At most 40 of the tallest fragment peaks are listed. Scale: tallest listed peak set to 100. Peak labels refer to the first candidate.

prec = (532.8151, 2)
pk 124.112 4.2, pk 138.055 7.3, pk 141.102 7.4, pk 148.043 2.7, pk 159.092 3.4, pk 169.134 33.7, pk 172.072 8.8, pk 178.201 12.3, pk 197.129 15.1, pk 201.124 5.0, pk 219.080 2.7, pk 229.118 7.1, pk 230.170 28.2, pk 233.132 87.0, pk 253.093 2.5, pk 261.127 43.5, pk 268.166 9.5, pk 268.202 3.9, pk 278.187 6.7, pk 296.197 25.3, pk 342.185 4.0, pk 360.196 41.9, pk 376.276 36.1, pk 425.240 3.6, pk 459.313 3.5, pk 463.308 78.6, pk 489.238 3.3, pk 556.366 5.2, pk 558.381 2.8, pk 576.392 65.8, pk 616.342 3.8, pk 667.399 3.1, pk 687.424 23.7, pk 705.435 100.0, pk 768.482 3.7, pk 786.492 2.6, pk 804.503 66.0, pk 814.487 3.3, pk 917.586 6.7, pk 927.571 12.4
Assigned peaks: y1 = 376.276, y2 = 463.308, y3 = 576.392, y4 = 705.435, y5 = 804.503, y6 = 917.586, b2 = 261.127, b3 = 360.196, b4 = 489.238, y3-H2O = 558.381, y4-H2O = 687.424, y5-H2O = 786.492, b2-CH4SO = 197.129, b3-CH4SO = 296.197, b3-H2O = 342.185, b4-CH4SO = 425.240, a2 = 233.132, int(LS) = 201.124, int(VE) = 229.118, tag ion = 230.170
Suggested sequence: M[+15.9949]LVELSK[+229.1629], probability 99%
Calculated monoisotopic mass: 1063.6150 Da | Precursor error: +0.6 ppm | Cleavages seen: 6 of 6 | Taxon: Mus musculus | Measured neutral mass: 1063.616 Da | Order not shown by the fragments: none

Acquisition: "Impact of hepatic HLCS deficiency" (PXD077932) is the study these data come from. The sample was sourced from Mus musculus. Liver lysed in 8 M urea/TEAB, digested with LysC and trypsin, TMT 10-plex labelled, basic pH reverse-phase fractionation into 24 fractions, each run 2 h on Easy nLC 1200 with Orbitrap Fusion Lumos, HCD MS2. The sample: run type: fraction series; material: liver; genotype: Hlcs floxed; time: 24 h fasted; tmt mix: eGFP-injected control and iCre-injected Hlcs liver knockout; fraction: 16. Cleaved with trypsin. Instrument: Orbitrap Fusion Lumos; fragmentation: HCD.